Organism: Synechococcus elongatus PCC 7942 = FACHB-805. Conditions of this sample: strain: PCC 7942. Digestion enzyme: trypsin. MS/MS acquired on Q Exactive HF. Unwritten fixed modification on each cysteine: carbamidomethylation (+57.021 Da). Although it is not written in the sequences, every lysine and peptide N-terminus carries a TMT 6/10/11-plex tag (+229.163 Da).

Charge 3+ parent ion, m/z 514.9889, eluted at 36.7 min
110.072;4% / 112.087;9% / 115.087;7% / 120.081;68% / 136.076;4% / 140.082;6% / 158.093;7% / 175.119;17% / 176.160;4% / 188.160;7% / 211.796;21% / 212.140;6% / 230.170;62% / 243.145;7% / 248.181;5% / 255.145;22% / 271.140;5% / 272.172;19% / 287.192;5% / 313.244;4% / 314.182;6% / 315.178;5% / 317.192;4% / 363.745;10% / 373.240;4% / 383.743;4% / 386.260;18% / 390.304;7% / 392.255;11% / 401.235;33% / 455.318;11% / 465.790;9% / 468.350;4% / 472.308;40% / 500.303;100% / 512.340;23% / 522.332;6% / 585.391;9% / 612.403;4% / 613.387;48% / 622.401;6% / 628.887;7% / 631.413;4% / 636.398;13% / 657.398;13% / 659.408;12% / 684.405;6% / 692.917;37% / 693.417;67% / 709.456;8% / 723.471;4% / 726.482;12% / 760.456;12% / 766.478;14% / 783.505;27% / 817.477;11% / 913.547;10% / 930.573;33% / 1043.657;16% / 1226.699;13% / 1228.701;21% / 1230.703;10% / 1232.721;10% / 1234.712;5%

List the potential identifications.
GGGVIFGPKPR
Match confidence: secure

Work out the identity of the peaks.
112.087 (imm(R-NH3)) | 120.081 (imm(F)) | 158.093 (y1-NH3) | 175.119 (y1) | 230.170 (tag ion) | 255.145 (y2-NH3) | 272.172 (y2) | 287.192 (b1) | 363.745 (y4(2+)) | 373.240 (a3) | 383.743 (y5-NH3(2+)) | 392.255 (y5(2+)) | 401.235 (b3) | 455.318 (int(PK)) | 465.790 (y6(2+)) | 472.308 (a4) | 500.303 (b4) | 512.340 (int(GPK)) | 522.332 (y7(2+)) | 585.391 (a5) | 612.403 (y3-NH3) | 613.387 (b5) | 628.887 (y10(2+)) | 636.398 (b9(2+)) | 659.408 (int(FGPK)) | 709.456 (y4-NH3) | 726.482 (y4) | 760.456 (b6) | 766.478 (y5-NH3) | 783.505 (y5) | 817.477 (b7) | 913.547 (y6-NH3) | 930.573 (y6) | 1043.657 (y7)

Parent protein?
Large ribosomal subunit protein uL4 (rplD, Q31L08), residues 85 to 95.